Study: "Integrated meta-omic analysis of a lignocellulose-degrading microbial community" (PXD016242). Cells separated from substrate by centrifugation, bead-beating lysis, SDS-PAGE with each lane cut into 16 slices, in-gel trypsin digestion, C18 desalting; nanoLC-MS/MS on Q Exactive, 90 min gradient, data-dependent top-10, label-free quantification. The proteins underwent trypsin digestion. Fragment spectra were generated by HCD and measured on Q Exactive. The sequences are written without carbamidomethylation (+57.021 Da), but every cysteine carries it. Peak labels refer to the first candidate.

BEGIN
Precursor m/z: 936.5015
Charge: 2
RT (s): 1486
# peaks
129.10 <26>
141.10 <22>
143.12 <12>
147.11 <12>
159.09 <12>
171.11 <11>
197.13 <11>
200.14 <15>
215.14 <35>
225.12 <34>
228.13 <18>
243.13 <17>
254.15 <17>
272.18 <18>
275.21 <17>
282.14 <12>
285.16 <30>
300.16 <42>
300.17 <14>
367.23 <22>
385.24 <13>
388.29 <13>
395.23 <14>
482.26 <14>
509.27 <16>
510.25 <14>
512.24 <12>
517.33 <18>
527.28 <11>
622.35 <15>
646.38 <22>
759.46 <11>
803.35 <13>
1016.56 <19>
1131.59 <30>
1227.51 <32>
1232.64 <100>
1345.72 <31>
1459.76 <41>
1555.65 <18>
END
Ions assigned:
129.10: y1-H2O
143.12: int(LG-CO)
147.11: y1
171.11: int(LG)
200.14: int(LN-CO)
215.14: a2
225.12: b2-H2O
228.13: int(LN)
243.13: b2
275.21: y2
282.14: b3-H2O
285.16: int(GLN)
300.16: b3
388.29: y3
395.23: b4-H2O
509.27: b5-H2O
510.25: b5-NH3
517.33: y4
527.28: b5
622.35: b6-H2O
646.38: y5
759.46: y6
1016.56: y8
1131.59: y9
1232.64: y10
1345.72: y11
1459.76: y12
Call: ELGLNITDEQIEELKK
ID confidence: 99%
Monoisotopic mass: 1870.9888 Da | Share of listed intensity explained: 75% | Cleavages seen: 13 of 15 | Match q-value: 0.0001 | Neutral mass: 1870.988 Da | Residues the ladder does not order: E1-L2, E9-Q10